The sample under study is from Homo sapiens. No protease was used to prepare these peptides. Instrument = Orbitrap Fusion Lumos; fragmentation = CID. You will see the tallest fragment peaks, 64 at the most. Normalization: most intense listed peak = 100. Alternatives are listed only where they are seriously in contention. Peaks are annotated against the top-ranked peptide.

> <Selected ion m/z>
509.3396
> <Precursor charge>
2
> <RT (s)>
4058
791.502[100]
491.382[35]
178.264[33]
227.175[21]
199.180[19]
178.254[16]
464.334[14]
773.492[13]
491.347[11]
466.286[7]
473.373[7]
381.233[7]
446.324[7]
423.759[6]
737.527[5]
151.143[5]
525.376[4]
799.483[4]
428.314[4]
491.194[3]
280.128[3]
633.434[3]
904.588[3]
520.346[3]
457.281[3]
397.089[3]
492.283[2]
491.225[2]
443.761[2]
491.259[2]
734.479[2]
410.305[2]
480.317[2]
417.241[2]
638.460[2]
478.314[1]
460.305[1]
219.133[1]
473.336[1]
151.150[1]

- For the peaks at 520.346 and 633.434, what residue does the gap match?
  A residue mass of 113.084, that of leucine or isoleucine (L/I), matches the observed gap of 113.088.

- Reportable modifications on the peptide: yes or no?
  None.

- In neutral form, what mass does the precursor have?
  Taking the proton mass 1.00728 off the m/z and then multiplying by 2 gives 1016.665 Da.

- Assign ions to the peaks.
  520.346 -> y4 | 633.434 -> y5 | 734.479 -> y6 | 791.502 -> y7 | 904.588 -> y8 | 227.175 -> b2 | 773.492 -> y7-18 | 480.317 -> b5-18 | 199.180 -> a2

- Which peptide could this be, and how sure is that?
  IIGTIFIIK, probability 99%

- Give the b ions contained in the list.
  b2.

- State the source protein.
  HLA class II histocompatibility antigen, DR alpha chain (HLA-DRA, P01903), residues 232 to 240.

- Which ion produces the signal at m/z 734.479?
  mz=734.479; ion=y6; description=the last 6 residues (TIFIIK), charge 1+

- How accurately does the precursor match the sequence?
  Computed m/z 509.3390, giving +1.2 ppm error.